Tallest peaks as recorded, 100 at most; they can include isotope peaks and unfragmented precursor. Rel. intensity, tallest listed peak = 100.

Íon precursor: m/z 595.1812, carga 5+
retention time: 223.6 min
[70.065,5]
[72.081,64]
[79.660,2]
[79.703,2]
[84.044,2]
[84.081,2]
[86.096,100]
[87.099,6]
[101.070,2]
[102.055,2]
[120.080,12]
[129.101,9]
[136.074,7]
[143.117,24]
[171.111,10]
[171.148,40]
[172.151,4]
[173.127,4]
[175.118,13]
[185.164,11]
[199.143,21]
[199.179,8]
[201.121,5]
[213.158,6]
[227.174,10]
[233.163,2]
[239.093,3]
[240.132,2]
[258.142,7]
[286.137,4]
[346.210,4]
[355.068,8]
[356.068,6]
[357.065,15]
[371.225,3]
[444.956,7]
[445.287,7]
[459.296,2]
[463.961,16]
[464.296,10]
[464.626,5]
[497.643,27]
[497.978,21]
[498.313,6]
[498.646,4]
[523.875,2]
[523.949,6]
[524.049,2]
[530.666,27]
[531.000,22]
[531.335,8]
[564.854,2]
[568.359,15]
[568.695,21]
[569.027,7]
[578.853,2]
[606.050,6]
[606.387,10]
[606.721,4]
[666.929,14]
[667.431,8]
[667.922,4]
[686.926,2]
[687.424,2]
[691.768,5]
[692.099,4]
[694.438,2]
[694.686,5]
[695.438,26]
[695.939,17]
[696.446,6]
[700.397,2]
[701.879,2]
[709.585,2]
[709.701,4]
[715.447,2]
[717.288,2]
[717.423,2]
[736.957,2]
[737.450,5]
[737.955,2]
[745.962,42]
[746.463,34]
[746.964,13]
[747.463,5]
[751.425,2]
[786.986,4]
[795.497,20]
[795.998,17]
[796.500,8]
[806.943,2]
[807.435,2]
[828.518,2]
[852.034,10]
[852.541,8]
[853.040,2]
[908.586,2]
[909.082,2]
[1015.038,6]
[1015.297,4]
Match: VVFLKQLASGLLLVTGPLVLNRVPLRR
Confidence: 99%
Molecular formula: C139H243N39O32
Error: +3.7 ppm
Intensity explained: 88%
Organism: Homo sapiens
Fragment assignments: 175.118 is y1; 666.929 is y11++; 444.956 is y11+++; 695.438 is y12++; 463.961 is y12+++; 745.962 is y13++; 497.643 is y13+++; 795.497 is y14++; 530.666 is y14+++; 852.034 is y15++; 568.359 is y15+++; 908.586 is y16++; 606.050 is y16+++; 691.768 is y19+++; 199.143 is b2; 346.210 is b3; 459.296 is b4; 715.447 is b6; 578.853 is b11++; 686.926 is y12-NH3++; 736.957 is y13-H2O++; 737.450 is y13-NH3++; 786.986 is y14-NH3++; 171.148 is a2; 143.117 is int GL-CO; 171.111 is int GL; 173.127 is int VT-CO; 185.164 is int LV-CO; 199.179 is int LL-CO; 201.121 is int VT; 213.158 is int LV; 227.174 is int LL; 240.132 is int SGL-H2O; 258.142 is int SGL; 371.225 is int SGLL; 70.065 is immonium P; 72.081 is immonium V; 84.044 is immonium Q-NH3; 84.081 is immonium K-NH3; 86.096 is immonium L/I; 101.070 is immonium Q; 120.080 is immonium F; 87.099 is immonium L/I 13C; 172.151 is a2 13C; 445.287 is y11+++ 13C; 464.296 is y12+++ 13C; 464.626 is y12+++ 13C2; 497.978 is y13+++ 13C; 498.313 is y13+++ 13C2; 498.646 is y13+++ 13C3; 531.000 is y14+++ 13C; 531.335 is y14+++ 13C2; 568.695 is y15+++ 13C; 569.027 is y15+++ 13C2; 606.387 is y16+++ 13C; 606.721 is y16+++ 13C2; 667.431 is y11++ 13C; 687.424 is y12-NH3++ 13C; 692.099 is y19+++ 13C; 695.939 is y12++ 13C; 696.446 is y12++ 13C2; 737.955 is y13-NH3++ 13C; 746.463 is y13++ 13C; 746.964 is y13++ 13C2; 747.463 is y13++ 13C3; 795.998 is y14++ 13C; 796.500 is y14++ 13C2; 852.541 is y15++ 13C; 853.040 is y15++ 13C2; 909.082 is y16++ 13C

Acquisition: Sample organism: Homo sapiens. Sample conditions: strain: U2OS; material: cells; method: SILAC labelling, Q Exactive. The protein sample was treated with trypsin for digestion. Fragmentation | HCD.